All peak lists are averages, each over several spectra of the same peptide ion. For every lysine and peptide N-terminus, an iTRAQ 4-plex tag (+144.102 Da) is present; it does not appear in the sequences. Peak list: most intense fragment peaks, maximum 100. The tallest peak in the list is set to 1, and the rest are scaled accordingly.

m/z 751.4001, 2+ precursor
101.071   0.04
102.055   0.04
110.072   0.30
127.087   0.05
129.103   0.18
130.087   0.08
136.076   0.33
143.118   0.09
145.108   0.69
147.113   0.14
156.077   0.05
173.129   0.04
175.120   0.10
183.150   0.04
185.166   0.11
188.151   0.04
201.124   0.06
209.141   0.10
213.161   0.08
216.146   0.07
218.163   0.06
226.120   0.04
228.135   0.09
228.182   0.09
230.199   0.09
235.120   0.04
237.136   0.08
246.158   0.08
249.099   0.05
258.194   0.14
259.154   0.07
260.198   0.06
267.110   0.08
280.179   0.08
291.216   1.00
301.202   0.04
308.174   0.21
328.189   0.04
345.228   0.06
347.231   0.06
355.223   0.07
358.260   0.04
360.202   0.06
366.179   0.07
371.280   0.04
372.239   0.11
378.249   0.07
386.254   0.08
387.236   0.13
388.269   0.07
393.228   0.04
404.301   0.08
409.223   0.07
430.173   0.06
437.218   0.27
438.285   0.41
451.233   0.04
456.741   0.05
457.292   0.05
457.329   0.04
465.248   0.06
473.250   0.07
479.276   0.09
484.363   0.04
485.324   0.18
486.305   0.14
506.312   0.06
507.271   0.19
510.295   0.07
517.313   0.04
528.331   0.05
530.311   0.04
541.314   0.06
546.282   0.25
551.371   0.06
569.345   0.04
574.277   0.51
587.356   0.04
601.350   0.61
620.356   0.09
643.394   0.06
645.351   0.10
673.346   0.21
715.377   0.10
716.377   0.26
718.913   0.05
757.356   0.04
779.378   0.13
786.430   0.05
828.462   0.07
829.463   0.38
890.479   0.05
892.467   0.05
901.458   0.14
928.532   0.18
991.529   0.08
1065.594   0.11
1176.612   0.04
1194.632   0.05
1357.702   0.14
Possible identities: {"YEHVLDYFK": "confident, 99%"}
Formula: C67[13C]6H104N14[15N]2O18
Bonds covered: 8 of 8
Residues whose order the peaks leave open: none
Peak labels: 102.055 [E immonium], 110.072 [H immonium], 136.076 [Y immonium], 145.108 [intact tag], 185.166 [internal-VL-CO], 209.141 [internal-HV-CO], 213.161 [internal-VL], 237.136 [internal-HV], 249.099 [internal-EH-H2O], 267.110 [internal-EH], 280.179 [a1+], 291.216 [y1+], 308.174 [b1+], 328.189 [internal-VLD], 366.179 [internal-EHV], 409.223 [a2+], 437.218 [b2+], 438.285 [y2+], 451.233 [b6++], 465.248 [internal-HVLD], 546.282 [a3+], 574.277 [b3+], 601.350 [y3+], 645.351 [a4+], 673.346 [b4+], 716.377 [y4+], 786.430 [b5+], 829.463 [y5+], 901.458 [b6+], 928.532 [y6+], 1065.594 [y7+], 1176.612 [y8-H2O+], 1194.632 [y8+]

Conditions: Biological source: Plasmodium falciparum. Fragmentation | HCD.